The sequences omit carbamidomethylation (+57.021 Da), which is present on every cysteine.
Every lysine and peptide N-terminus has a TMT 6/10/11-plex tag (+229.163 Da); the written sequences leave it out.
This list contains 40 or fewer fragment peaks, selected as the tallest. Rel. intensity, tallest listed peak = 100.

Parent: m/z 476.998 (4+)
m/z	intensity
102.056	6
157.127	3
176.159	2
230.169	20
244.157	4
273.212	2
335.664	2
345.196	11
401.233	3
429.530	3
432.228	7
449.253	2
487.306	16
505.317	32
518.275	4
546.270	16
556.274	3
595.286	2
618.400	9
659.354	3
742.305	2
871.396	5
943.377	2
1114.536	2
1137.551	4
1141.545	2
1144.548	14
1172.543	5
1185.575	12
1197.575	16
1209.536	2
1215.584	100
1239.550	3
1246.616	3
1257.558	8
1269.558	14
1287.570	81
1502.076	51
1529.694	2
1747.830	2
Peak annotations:
| m/z | ion |
|---|---|
| 505.32 | y2 +EK |
| 618.40 | y3 +L |
| 1246.62 | y9 |
| 345.20 | b1 +D |
| 432.23 | b2 +S |
| 546.27 | b3 +N |
| 659.35 | b4 +L |
| 1287.57 | b10 |
| 1529.69 | b12 +LE |
| 487.31 | y2-H2O |
| 244.16 | y2-H2O²⁺ |
| 1269.56 | b10-H2O |
| 518.28 | a3 |
| 102.06 | imm E |
| 230.17 | cleaved tag |
Peptide call: DSNLALFGSDLEK + a calcium ion in place of two protons (+37.947 Da) (site open) [90%]
Neutral mass: 1903.963 Da

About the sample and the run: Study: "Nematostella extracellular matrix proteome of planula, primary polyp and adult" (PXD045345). The sample analysed here came from Nematostella vectensis. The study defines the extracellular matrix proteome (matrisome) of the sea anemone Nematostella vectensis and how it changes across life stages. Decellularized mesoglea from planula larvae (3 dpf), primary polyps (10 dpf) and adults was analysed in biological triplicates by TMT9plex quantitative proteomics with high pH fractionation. Protease for the digest: trypsin. Measured on Q Exactive.